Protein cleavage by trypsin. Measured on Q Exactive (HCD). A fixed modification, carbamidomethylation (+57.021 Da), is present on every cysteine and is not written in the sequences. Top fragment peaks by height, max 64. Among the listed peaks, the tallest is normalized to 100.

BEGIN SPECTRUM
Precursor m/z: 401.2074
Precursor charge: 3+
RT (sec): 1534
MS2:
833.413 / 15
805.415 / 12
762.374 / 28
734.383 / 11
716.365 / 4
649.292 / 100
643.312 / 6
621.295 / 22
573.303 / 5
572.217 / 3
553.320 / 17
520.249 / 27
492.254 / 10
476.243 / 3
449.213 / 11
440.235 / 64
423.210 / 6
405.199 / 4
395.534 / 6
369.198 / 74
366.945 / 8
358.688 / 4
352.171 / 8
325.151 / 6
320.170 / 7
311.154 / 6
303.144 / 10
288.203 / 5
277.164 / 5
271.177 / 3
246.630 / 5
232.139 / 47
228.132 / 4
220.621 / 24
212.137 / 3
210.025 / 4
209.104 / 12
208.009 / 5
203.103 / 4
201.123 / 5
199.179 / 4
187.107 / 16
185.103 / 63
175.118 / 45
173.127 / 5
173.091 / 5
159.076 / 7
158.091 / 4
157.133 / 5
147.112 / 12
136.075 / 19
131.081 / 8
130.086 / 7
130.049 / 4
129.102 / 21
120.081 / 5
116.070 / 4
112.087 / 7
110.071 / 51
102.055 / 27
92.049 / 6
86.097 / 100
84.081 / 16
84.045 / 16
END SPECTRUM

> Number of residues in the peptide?
Residue count: 10.

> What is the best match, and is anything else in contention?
{"YREAELAHGR": 0.99}

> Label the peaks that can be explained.
175.12 -> y_1; 232.14 -> y_2; 369.20 -> y_3; 185.10 -> y_3++; 440.24 -> y_4; 220.62 -> y_4++; 553.32 -> y_5; 277.16 -> y_5++; 320.17 -> b_2; 449.21 -> b_3; 520.25 -> b_4; 649.29 -> b_5; 325.15 -> b_5++; 762.37 -> b_6; 833.41 -> b_7; 158.09 -> y_1-NH3; 352.17 -> y_3-NH3; 423.21 -> y_4-NH3; 303.14 -> b_2-NH3; 492.25 -> a_4; 621.30 -> a_5; 734.38 -> a_6; 805.42 -> a_7; 395.53 -> precursor-NH3+++; 209.10 -> int(AH); 84.05 -> Imm-E-H2O; 86.10 -> Imm-L/I; 102.06 -> Imm-E; 110.07 -> Imm-H; 112.09 -> Imm-R-NH3; 136.08 -> Imm-Y

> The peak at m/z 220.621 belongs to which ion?
At m/z 220.621 the ion is y_4++, which denotes the last 4 residues (AHGR), charge 2+.

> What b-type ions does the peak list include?
b2, b3, b4, b5, b6 and b7.

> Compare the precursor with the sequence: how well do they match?
The expected m/z is 401.2073, making the error +0.3 ppm.